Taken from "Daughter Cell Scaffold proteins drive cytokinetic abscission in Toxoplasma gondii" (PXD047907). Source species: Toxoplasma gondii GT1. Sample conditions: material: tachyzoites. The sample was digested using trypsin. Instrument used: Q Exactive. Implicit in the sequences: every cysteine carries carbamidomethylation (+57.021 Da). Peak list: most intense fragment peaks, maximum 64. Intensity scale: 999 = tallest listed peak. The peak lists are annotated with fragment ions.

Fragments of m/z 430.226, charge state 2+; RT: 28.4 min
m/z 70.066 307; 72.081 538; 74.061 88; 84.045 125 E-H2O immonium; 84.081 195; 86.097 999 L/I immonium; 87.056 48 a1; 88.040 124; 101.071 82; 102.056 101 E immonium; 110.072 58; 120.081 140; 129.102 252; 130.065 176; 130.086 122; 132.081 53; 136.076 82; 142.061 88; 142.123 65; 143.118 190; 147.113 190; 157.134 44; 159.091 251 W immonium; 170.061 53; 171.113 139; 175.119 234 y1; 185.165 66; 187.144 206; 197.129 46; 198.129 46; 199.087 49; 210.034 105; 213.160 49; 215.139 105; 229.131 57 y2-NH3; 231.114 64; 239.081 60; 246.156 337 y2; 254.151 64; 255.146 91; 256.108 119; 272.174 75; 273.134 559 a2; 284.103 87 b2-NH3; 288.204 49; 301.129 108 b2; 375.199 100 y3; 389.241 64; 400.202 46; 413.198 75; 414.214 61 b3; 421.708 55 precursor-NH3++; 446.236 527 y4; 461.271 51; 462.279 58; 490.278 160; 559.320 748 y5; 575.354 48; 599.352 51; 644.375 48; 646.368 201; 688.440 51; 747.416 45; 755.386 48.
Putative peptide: NWLAEAR (confidence 0.99)
Molecular formula: C38H58N12O11
Calculated mass: 858.4348 Da
Backbone bonds with an ion: 5 of 6
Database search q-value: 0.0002